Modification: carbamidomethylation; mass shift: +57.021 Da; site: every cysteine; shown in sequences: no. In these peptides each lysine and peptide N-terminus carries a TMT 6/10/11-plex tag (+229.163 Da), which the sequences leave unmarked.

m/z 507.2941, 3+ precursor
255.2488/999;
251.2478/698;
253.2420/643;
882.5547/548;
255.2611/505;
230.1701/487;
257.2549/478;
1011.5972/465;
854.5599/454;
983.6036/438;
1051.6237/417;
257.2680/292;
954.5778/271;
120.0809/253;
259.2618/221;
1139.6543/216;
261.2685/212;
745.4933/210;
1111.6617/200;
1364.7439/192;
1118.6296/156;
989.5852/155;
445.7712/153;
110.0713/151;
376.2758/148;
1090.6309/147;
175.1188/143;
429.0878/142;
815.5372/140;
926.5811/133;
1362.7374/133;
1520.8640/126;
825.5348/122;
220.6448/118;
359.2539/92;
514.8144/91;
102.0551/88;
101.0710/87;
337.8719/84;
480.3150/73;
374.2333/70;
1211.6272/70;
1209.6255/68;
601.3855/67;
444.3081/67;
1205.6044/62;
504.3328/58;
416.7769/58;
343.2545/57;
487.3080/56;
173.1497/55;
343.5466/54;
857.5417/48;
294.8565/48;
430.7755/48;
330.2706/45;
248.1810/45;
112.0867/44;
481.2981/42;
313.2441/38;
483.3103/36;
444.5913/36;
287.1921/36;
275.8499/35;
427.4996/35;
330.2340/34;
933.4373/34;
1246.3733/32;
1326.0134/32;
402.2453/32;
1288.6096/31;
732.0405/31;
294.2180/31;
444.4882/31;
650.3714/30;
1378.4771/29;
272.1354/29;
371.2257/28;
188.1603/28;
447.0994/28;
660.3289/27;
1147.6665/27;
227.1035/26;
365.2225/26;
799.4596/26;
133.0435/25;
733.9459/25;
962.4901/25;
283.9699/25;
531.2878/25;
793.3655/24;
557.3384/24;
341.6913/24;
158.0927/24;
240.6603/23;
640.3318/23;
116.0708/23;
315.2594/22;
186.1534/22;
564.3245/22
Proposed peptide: KCIEELNR, probability 90%
Mods: only the fixed ones | Molecular formula: C59[13C]8H116N16[15N]2O19S | Calculated monoisotopic mass: 1518.8594 Da | Precursor error: +0.7 ppm | Source protein: Proteasome subunit beta (A0A3Q2D826) | Position in protein: 162-169 | Organism: Cyprinodon variegatus | Precursor neutral mass: 1518.860 Da | Residues whose order the peaks leave open: L6-N7
Ions assigned:
mz,ion
102.0551,E immonium
112.0867,R-NH3 immonium
133.0435,C(cam) immonium
158.0927,y1-NH3
175.1188,y1
230.1701,cleaved tag
272.1354,y2-NH3
294.2180,b1²⁺
374.2333,b2²⁺
402.2453,y3
430.7755,b3²⁺
531.2878,y4
660.3289,y5
933.4373,y7
989.5852,b4
1090.6309,a5
1118.6296,b5

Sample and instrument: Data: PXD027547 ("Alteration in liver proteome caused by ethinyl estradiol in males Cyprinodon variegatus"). The analysed material came from Cyprinodon variegatus. Conditions of this sample: run type: fraction series; material: liver; sex: male; TMT mix: 5 ethinyl estradiol 100 ng/L pools and 5 solvent control (DMSO) pools; time: 7 days exposure. The digest was prepared with trypsin. Acquisition instrument: LTQ Orbitrap Elite.